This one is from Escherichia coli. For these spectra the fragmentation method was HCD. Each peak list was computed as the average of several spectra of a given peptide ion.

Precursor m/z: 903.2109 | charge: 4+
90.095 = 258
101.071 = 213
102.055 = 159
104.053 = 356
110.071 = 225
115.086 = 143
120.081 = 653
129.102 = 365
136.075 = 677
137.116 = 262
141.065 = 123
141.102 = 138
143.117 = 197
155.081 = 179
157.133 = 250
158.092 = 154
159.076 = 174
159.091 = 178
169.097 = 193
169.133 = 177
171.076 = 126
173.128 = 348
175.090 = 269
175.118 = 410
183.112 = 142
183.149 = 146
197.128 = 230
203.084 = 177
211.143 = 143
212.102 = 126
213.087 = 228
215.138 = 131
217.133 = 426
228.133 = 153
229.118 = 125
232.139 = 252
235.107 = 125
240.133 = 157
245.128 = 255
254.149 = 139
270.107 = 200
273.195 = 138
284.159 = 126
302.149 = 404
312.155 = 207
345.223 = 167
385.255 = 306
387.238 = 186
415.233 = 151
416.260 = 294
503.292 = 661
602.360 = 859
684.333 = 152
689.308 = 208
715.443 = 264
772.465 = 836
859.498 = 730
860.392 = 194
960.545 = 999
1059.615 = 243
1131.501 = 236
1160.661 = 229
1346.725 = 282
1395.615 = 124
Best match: MADSDALRVGDYTVAIGNPFGLGETVTSGIVSALGR [90%]
Modified residues: none
Formula: C156H253N43O53S
Explained intensity: 65%
Bond coverage: 17 of 35
Source protein: Periplasmic serine endoprotease DegP (degP, P0C0V0)
Protein's organism: Escherichia coli
Residues the ladder does not order: M1-A2, D3-R8, V9-D11, Y12-T13, V14-L22, G23-E24
Peak assignments:
102.055: imm E
104.053: imm M
120.081: imm F
136.075: imm Y
141.065: SA-H2O internal
158.092: y1-NH3
159.076: SA internal
175.090: a2
175.118: y1
203.084: b2
212.102: NP internal
217.133: PF-CO internal
228.133: GLG internal
232.139: y2
245.128: PF internal
302.149: PFG internal
345.223: y3
415.233: PFGL internal
416.260: y4
503.292: y5
602.360: y6
689.308: b13-H2O++
715.443: y7
772.465: y8
859.498: y9
860.392: b8
960.545: y10
1059.615: y11
1131.501: b11
1160.661: y12
1346.725: y14
1395.615: b13